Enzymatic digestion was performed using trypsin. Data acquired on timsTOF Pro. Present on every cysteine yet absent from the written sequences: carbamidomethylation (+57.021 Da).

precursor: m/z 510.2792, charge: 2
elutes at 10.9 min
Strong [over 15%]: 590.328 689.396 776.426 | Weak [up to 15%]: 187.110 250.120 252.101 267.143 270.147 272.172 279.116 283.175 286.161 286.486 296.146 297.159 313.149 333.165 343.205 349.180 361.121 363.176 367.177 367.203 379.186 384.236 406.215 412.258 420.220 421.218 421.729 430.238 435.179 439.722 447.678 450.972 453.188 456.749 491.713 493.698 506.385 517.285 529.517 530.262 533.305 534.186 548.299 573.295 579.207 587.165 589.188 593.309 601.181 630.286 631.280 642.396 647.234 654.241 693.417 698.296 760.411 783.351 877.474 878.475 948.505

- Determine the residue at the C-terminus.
  Arginine (R)

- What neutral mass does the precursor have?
  M = (m/z − 1.00728) × 2 = 1018.544 Da.

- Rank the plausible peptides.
  AATSVGLASSR - confident, 99%

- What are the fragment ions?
  313.15 → b(4)-H2O
349.18 → y(3)
420.22 → y(4)
430.24 → y(9)-H2O²⁺
533.31 → y(5)
573.30 → y(6)-NH3
590.33 → y(6)
689.40 → y(7)
776.43 → y(8)
877.47 → y(9)
948.51 → y(10)

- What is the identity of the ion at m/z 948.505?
  mz=948.505; ion=y(10); description=the last 10 residues (ATSVGLASSR), charge 1+

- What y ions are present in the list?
  y3, y4, y5, y6, y7, y8, y9 and y10.